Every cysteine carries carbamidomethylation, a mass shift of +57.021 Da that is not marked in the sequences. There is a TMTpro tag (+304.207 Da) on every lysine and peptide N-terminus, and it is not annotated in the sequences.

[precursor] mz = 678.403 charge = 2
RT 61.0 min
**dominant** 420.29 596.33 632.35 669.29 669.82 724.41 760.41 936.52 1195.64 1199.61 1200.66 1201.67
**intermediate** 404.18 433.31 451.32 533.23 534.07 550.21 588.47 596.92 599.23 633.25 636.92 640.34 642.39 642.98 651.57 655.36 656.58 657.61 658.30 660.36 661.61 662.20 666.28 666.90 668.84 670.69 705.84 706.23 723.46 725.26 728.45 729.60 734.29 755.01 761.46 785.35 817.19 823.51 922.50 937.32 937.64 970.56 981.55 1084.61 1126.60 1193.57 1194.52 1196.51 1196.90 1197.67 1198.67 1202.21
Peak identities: 596.33 [y5] | 724.41 [y6] | 823.51 [y7] | 936.52 [y8] | 420.29 [b1] | 533.23 [b2] | 632.35 [b3] | 760.41 [b4] | 970.56 [b6] | 1084.61 [b7] | 669.29 [prec-H2O++] | 633.25 [b3 13C] | 725.26 [y6 13C] | 761.46 [b4 13C]
Hits:
1. DLVQPINPR (0.99)
Elemental formula: C54[13C]7H103N15[15N]2O17 | Theoretical neutral mass: 1354.7893 Da | Share of listed intensity explained: 34% | Cleavages seen: 6 of 8 | Residues the ladder does not order: P5-I6, P8-R9

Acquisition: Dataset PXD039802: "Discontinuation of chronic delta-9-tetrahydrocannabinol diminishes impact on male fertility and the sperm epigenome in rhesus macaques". Species of origin: Macaca mulatta. Recorded for this sample: run type: fraction series; material: seminal fluid; mixed conditions: pre-THC, moderate THC, heavy THC and post-discontinuation samples plus pooled reference. The peptides result from digestion with trypsin. Instrument for these spectra: Orbitrap Fusion. Fragment m/z values are accurate only to about 0.5.